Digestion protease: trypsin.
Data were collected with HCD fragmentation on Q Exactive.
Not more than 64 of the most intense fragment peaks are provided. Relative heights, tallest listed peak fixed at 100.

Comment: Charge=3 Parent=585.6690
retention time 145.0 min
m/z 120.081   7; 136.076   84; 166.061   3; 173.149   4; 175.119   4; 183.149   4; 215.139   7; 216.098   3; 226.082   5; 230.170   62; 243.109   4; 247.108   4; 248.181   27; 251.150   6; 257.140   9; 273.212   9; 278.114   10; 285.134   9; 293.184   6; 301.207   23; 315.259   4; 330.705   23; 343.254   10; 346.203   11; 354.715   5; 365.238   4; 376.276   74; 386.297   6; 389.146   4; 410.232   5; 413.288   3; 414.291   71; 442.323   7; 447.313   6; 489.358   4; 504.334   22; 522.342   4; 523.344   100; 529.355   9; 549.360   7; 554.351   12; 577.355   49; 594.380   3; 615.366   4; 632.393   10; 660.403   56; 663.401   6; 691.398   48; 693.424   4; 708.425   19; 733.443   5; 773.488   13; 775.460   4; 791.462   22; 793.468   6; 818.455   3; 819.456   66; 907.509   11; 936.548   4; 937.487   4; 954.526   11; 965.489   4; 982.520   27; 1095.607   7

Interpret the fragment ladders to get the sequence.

The precursor's neutral mass is 1753.985 Da, given m/z 585.6690 and charge 3+.

y ions, from the C-terminus, starting at water plus a proton (19.018):
y1 376.276: +357.258 = K(+229.16)
y2 523.344: +147.068 = F
y3 660.403: +137.059 = H
y4 773.488: +113.085 = L/I
y5 936.548: +163.060 = Y
What remains between the final y ion and the whole peptide (MH+)? 818.44 = an unassigned stretch

b-ion ladder, read starting at the N-terminus, from a single proton (1.007):
b1 301.207: +300.200 = A with the terminal +229.16
b2 414.291: +113.084 = L/I
b3 577.355: +163.064 = Y
b4 691.398: +114.043 = N
b5 819.456: +128.058 = Q
b6 982.520: +163.064 = Y
b7 1095.607: +113.087 = L/I
Remainder from the last b ion to MH+ minus water: 641.37 = an unassigned stretch

Peptide: (+229.16)-ALYNQYIHFK(+229.16) | calculated mass: 1753.992 Da. The steps do not tell L from I, so the letters chosen there are not shown by the ladders.

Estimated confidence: secure, 99%
Fragment matches:
imm. F	120.081
imm. Y	136.076
intact tag	230.170
internal-NQ	243.109
internal-IH	251.150
internal-HF-CO	257.140
a1+	273.212
internal-YN	278.114
internal-HF	285.134
b1+	301.207
y3++	330.705
y1+	376.276
a2+	386.297
b2+	414.291
y2+	523.344
a3+	549.360
b3+	577.355
y3+	660.403
a4+	663.401
b4+	691.398
y4+	773.488
a5+	791.462
b5+	819.456
y5+	936.548
a6+	954.526
b6-NH3+	965.489
b6+	982.520
b7+	1095.607